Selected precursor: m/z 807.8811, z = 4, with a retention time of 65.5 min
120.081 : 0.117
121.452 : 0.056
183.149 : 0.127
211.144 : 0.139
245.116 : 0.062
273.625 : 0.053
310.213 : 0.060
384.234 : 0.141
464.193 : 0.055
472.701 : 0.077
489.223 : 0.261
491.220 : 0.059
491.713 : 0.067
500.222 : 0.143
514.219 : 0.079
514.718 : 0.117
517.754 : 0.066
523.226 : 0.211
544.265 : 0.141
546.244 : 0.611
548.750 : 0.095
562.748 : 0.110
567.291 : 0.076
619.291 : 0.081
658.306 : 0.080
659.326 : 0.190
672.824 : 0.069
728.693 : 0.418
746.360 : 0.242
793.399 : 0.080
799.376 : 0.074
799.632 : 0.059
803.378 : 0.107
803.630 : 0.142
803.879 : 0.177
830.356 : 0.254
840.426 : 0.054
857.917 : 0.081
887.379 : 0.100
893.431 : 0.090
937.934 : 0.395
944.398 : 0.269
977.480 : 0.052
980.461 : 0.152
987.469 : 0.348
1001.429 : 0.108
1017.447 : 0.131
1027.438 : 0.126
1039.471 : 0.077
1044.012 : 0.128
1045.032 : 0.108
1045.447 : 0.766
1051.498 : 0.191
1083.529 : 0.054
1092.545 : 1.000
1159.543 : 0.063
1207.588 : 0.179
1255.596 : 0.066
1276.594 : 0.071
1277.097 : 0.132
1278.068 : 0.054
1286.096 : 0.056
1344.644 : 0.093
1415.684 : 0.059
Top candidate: RGGIC(cam)NGDGGTPLVC(cam)EGLAHGVASFSLGPC(cam)GR
Confidence in the match: very strong
Modified residues: carbamidomethylation on C5, carbamidomethylation on C15 and carbamidomethylation on C30
Theoretical neutral mass: 3227.5023 Da
Error: -2.2 ppm
Share of listed intensity explained: 88%
Cleavages seen: 22 of 31
From protein: Azurocidin (AZU1, P20160)
Protein positions: 193-224
Order not shown by the fragments: R1-I4, G7-D8, G17-L18, G21-V22, P29-R32
Assignments: 1092.545 y21++ | 1045.447 b11 | 546.244 y5 | 728.693 y21+++ | 937.934 y18++ | 987.469 y19++ | 944.398 b10 | 489.223 y4 | 830.356 b8 | 746.360 y7 | 523.226 b11++ | 1051.498 y10 | 659.326 y6 | 1207.588 y12 | 803.879 p-NH3++++ M+1 | 980.461 y9 | 803.630 p-NH3++++ | 384.234 b4 | 544.265 b5 | 211.144 int. PL | 1277.097 b26-H2O++ M+1 | 1017.447 a11 | 1044.012 y20++ | 183.149 int. PL-CO | 1027.438 b11-H2O | 514.718 b11-NH3++ | 120.081 imm. F | 562.748 b12-H2O++ | 803.378 p-H2O++++ | 887.379 b9 | 1344.644 y13 | 893.431 y8 | 619.291 b13-H2O++ | 857.917 y17++ | 658.306 b6 | 793.399 y16++ | 514.219 b11-H2O++ | 472.701 b10++ | 1276.594 b26-H2O++ | 672.824 y13++ | 1159.543 b24-H2O++ | 245.116 y4++ | 310.213 int. PLV | 1415.684 y14 | 1286.096 y26++ | 464.193 b10-NH3++ | 1083.529 y21-H2O++ | 273.625 y5++

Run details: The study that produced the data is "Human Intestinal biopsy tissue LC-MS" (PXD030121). The specimen is from Homo sapiens. Sample details: material: colon biopsy tissue; clinical group: severe ulcerative colitis; treatment: none (no infliximab history). Enzyme used for proteolysis: trypsin. Which instrument and fragmentation? Orbitrap Exploris 480 and HCD.